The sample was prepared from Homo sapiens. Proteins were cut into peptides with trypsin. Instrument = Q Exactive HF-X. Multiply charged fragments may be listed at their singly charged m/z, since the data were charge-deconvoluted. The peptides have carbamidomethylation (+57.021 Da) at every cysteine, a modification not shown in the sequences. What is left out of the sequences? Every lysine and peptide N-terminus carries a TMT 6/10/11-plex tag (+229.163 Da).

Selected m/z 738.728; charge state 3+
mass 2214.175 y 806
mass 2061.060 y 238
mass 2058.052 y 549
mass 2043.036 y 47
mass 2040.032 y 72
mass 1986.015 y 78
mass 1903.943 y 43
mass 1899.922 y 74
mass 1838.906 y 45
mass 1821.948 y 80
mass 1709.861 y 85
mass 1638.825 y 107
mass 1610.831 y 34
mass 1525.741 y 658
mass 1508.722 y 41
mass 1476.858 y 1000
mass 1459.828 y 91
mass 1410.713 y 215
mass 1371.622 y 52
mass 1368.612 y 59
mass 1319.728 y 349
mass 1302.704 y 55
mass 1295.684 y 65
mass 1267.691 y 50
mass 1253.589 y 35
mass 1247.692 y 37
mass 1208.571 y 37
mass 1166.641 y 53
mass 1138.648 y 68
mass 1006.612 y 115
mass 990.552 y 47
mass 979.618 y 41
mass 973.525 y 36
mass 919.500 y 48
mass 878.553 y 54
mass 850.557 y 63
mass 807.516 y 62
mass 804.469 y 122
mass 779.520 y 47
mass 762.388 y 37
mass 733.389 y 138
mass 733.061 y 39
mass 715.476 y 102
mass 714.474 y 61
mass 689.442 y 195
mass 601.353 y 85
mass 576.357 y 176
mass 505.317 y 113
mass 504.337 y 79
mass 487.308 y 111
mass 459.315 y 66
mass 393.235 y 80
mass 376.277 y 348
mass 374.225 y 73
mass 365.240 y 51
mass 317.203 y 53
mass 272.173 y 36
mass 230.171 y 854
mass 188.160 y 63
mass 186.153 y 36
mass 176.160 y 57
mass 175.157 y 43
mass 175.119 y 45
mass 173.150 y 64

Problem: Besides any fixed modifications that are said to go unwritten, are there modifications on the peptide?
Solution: No modification to report.

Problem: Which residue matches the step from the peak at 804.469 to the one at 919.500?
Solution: The match is aspartate (D): gap 115.031, residue mass 115.027.

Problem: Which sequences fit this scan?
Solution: YGKAQCEDDLAEK
Confidence in the match: high

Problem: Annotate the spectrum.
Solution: 230.171 is whole tag | 365.240 is a1 | 376.277 is y1 | 393.235 is b1 | 487.308 is y2-H2O | 505.317 is y2 | 576.357 is y3 | 689.442 is y4 | 733.061 is prec-NH3³⁺ | 779.520 is a3 | 804.469 is y5 | 807.516 is b3 | 850.557 is a4 | 878.553 is b4 | 919.500 is y6 | 1006.612 is b5 | 1138.648 is a6 | 1166.641 is b6 | 1208.571 is y8 | 1267.691 is a7 | 1295.684 is b7 | 1410.713 is b8 | 1508.722 is b9-NH3 | 1525.741 is b9 | 1610.831 is a10 | 1638.825 is b10 | 1709.861 is b11 | 1821.948 is y12 | 1838.906 is b12 | 2214.175 is prec

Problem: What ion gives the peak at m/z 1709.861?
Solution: The peak at m/z 1709.861 is assigned to b11, which represents the first 11 residues (YGKAQCEDDLA), charge 1+.

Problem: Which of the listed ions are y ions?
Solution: y1, y2, y3, y4, y5, y6, y8 and y12.